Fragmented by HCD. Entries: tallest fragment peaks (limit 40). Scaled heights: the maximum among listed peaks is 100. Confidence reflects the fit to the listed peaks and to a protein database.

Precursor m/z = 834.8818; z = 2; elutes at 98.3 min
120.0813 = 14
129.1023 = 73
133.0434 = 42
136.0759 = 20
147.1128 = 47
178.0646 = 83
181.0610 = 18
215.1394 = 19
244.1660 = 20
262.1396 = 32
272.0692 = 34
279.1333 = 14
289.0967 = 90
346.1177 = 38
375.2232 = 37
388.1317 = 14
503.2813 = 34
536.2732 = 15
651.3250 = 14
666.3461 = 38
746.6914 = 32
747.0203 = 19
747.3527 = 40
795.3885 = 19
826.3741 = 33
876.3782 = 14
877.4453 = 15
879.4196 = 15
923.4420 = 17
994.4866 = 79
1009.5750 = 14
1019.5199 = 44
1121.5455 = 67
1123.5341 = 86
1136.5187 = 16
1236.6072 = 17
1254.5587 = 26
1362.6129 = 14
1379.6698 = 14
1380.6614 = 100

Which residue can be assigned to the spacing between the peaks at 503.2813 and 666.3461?
Between the peaks lies a gap of 163.0648, matching tyrosine (Y), for which the residue mass is 163.0633.

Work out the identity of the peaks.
{"y1 +K": 147.1128, "y2 +D": 262.1396, "y3 +L": 375.2232, "y4 +Q": 503.2813, "y5 +Y": 666.3461, "y6 +E": 795.3885, "y7 +Q": 923.4420, "y8 +A": 994.4866, "y9 +E": 1123.5341, "y10 +L": 1236.6072, "y12 +GS": 1380.6614, "b2 +C[+57.0215]Q": 289.0967, "b3 +G": 346.1177, "y1-18": 129.1023, "b2-17": 272.0692, "a1": 133.0434, "parent-17^2+": 826.3741, "imm(Y)": 136.0759}

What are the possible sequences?
C[+57.0215]QGSLEAQEYQLDK [confident]

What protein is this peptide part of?
Leukocyte immunoglobulin-like receptor subfamily A member 6 (LILRA6, Q6PI73), residues 49 to 62.

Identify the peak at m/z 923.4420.
The peak at m/z 923.4420 belongs to y7, i.e. the last 7 residues (QEYQLDK), charge 1+.